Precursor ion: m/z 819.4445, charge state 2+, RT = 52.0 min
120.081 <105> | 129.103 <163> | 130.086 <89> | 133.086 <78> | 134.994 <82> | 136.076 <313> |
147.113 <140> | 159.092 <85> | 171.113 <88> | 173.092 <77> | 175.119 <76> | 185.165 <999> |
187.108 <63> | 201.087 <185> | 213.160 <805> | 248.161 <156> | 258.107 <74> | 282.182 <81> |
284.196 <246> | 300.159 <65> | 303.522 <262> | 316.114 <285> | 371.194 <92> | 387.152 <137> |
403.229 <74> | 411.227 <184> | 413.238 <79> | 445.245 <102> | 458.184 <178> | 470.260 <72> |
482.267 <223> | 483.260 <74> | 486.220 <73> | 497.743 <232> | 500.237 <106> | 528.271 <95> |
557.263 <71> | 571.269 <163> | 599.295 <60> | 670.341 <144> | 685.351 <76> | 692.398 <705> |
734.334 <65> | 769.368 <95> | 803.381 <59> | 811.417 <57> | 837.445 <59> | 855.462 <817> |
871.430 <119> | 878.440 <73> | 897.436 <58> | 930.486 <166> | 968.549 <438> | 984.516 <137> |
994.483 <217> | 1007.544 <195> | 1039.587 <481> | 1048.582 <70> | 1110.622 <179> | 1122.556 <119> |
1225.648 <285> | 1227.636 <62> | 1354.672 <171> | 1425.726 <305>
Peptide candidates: {"IVAEDAAIYPIAYTK": "firm, 99%"}
PTMs: none
Formula: C77H120N16O23
Mass error: +2.0 ppm
Matched intensity: 71%
Backbone bonds with an ion: 12 of 14
From protein: ABC transporter substrate-binding protein (KB449_02780, A0ABT6TAJ9)
Observed mass: 1636.874 Da
Residues the ladder does not order: I1-V2, P10-I11
Annotated peaks:
120.081 <105> = unknown | 129.103 <163> = y1-18 | 130.086 <89> = y1-17 | 133.086 <78> = unknown | 134.994 <82> = unknown | 136.076 <313> = Y immonium |
147.113 <140> = y1 | 159.092 <85> = unknown | 171.113 <88> = internal VA | 173.092 <77> = internal AE-28 | 175.119 <76> = unknown | 185.165 <999> = a2 |
187.108 <63> = unknown | 201.087 <185> = internal AE | 213.160 <805> = b2 | 248.161 <156> = y2 | 258.107 <74> = internal DAA | 282.182 <81> = internal PIA |
284.196 <246> = b3 | 300.159 <65> = unknown | 303.522 <262> = unknown | 316.114 <285> = internal AED | 371.194 <92> = internal DAAI | 387.152 <137> = internal AEDA |
403.229 <74> = unknown | 411.227 <184> = y3 | 413.238 <79> = b4 | 445.245 <102> = internal AIYP | 458.184 <178> = unknown | 470.260 <72> = unknown |
482.267 <223> = y4 | 483.260 <74> = unknown | 486.220 <73> = unknown | 497.743 <232> = unknown | 500.237 <106> = unknown | 528.271 <95> = b5 |
557.263 <71> = unknown | 571.269 <163> = unknown | 599.295 <60> = b6 | 670.341 <144> = b7 | 685.351 <76> = unknown | 692.398 <705> = y6 |
734.334 <65> = unknown | 769.368 <95> = unknown | 803.381 <59> = unknown | 811.417 <57> = unknown | 837.445 <59> = y7-18 | 855.462 <817> = y7 |
871.430 <119> = unknown | 878.440 <73> = unknown | 897.436 <58> = unknown | 930.486 <166> = unknown | 968.549 <438> = y8 | 984.516 <137> = unknown |
994.483 <217> = unknown | 1007.544 <195> = unknown | 1039.587 <481> = y9 | 1048.582 <70> = unknown | 1110.622 <179> = y10 | 1122.556 <119> = unknown |
1225.648 <285> = y11 | 1227.636 <62> = unknown | 1354.672 <171> = y12 | 1425.726 <305> = y13

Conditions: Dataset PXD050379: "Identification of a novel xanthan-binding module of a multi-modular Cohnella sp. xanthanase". The specimen is from Cohnella sp. The protease here was trypsin. Spectra were acquired by HCD fragmentation; the instrument was Q Exactive HF.